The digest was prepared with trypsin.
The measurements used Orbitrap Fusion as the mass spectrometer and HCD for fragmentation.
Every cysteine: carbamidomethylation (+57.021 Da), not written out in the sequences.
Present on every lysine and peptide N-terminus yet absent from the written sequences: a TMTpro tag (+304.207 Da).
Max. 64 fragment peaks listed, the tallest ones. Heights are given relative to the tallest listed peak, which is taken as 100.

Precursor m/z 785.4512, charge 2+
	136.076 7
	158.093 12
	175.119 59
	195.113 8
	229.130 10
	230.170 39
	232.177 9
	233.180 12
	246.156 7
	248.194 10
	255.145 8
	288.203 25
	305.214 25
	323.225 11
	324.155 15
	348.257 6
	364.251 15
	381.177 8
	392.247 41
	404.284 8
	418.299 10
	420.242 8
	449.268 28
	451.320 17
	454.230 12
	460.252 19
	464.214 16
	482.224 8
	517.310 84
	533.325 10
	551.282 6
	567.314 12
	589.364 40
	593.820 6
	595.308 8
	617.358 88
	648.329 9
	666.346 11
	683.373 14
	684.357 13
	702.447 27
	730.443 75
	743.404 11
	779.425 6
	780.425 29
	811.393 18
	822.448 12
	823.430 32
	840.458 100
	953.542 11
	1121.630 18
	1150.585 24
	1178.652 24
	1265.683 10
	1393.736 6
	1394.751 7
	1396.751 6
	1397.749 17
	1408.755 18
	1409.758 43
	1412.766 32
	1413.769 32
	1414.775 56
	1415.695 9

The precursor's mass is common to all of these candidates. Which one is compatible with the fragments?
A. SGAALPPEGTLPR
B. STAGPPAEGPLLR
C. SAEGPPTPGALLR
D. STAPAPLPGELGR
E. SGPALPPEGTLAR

Select E (SGPALPPEGTLAR).

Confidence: 99%
Ion assignments:
158.093	y_1-NH3
175.119	y_1
195.113	internal PP
229.130	y_2-NH3
246.156	y_2
305.214	tag ion
324.155	internal PPE
364.251	a_1
381.177	internal PPEG
392.247	b_1
449.268	b_2
482.224	internal PPEGT
517.310	y_5
589.364	a_4
595.308	internal PPEGTL
617.358	b_4
702.447	a_5
730.443	b_5
743.404	y_7
822.448	y_8-H2O
823.430	y_8-NH3
840.458	y_8
953.542	y_9
1121.630	y_11
1178.652	y_12